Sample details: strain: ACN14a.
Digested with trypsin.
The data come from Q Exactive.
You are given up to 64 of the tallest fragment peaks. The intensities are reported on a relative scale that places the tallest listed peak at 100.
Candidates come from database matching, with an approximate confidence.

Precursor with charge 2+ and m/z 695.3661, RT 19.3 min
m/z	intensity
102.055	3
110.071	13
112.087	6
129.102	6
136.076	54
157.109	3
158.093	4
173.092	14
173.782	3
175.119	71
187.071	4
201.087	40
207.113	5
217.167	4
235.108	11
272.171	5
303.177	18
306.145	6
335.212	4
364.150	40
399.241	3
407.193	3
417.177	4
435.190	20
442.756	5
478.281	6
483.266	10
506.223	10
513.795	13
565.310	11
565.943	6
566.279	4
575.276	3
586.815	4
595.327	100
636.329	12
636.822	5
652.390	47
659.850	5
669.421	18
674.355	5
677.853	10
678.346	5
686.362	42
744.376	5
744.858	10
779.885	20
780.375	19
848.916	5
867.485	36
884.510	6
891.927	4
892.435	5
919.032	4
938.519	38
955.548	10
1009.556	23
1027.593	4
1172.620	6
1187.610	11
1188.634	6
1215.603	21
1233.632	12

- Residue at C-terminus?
  Residue: arginine (R).

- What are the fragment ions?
  y11^2 = 595.327; y1 = 175.119; Imm-Y = 136.076; y6-NH3 = 652.390; precursor-H2O^2 = 686.362; b3 = 364.150; b2 = 201.087; y9-NH3 = 938.519; y8-NH3 = 867.485; y10-NH3 = 1009.556; b12 = 1215.603; b4 = 435.190; y6 = 669.421; y3 = 303.177; a2 = 173.092; y10^2 = 513.795; int YA = 235.108; y9 = 955.548; b5 = 506.223; y8 = 884.510; y11-NH3 = 1172.620; Imm-R-NH3 = 112.087; int YAA = 306.145; y9^2 = 478.281; int YA-CO = 207.113; y8^2 = 442.756; y12^2 = 659.850; y11-NH3^2 = 586.815; y1-NH3 = 158.093; y6^2 = 335.212; b4-H2O = 417.177; a4 = 407.193; y1-H2O = 157.109; Imm-E = 102.055; y7^2 = 399.241

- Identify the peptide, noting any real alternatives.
  AEYAASQPLRGAR
Confidence in the match: 0.99

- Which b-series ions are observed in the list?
  b2, b3, b4, b5 and b12.

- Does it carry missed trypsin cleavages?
  1 altogether: after R10.